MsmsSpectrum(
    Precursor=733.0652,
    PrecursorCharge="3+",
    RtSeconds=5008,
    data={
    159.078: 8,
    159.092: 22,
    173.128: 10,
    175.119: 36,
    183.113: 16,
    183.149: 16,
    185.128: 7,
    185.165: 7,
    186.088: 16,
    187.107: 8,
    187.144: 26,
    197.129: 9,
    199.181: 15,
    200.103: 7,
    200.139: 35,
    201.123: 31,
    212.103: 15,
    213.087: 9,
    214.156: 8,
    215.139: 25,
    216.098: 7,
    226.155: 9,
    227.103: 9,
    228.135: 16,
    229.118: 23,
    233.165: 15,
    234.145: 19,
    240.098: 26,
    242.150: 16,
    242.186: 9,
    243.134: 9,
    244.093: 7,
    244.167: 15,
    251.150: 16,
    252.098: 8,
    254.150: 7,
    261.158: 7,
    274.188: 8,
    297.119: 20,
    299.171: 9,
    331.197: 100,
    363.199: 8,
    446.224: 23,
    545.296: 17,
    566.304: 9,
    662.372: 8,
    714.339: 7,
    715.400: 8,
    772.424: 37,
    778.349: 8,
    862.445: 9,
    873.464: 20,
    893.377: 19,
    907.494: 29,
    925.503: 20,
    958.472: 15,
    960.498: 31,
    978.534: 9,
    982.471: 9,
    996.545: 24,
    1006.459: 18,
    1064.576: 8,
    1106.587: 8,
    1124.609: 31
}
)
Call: EQGLRLLDAQLSTGGIVDPSK
Confidence in the match: 0.99
Competing matches: nothing close
Modifications: none
Chemical formula: C94H161N27O33
Matched intensity: 57%
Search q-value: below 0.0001
Precursor neutral mass: 2196.174 Da
Order taken from the database: E1-D8, G15-I16, S20-K21
Fragment assignments:
159.078: internal-TG
173.128: internal-LS-CO
183.113: internal-LS-H2O
186.088: internal-QG
200.103: internal-AQ
201.123: internal-LS
213.087: internal-DP
214.156: internal-QL-CO
216.098: internal-TGG
228.135: internal-GGI
229.118: internal-LD
234.145: y2
240.098: b2-H2O
242.150: internal-QL
297.119: b3-H2O
299.171: internal-QGL
331.197: y3
446.224: y4
545.296: y5
566.304: b5-H2O
715.400: y7
772.424: y8
873.464: y9
907.494: b8-H2O
925.503: b8
960.498: y10
978.534: b9-H2O
996.545: b9
1106.587: b10-H2O
1124.609: b10

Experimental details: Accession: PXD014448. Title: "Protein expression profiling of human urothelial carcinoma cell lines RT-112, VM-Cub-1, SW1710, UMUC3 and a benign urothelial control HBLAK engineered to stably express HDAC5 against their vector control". Biological source: Homo sapiens. The sample: strain: HBLAK; material: cultured cells; genotype: empty vector control; health: benign urothelial; medium: CnT-Prime epithelial culture medium. Protease for the digest: trypsin. The mass spectrometer used was Q Exactive, with HCD as the fragmentation method.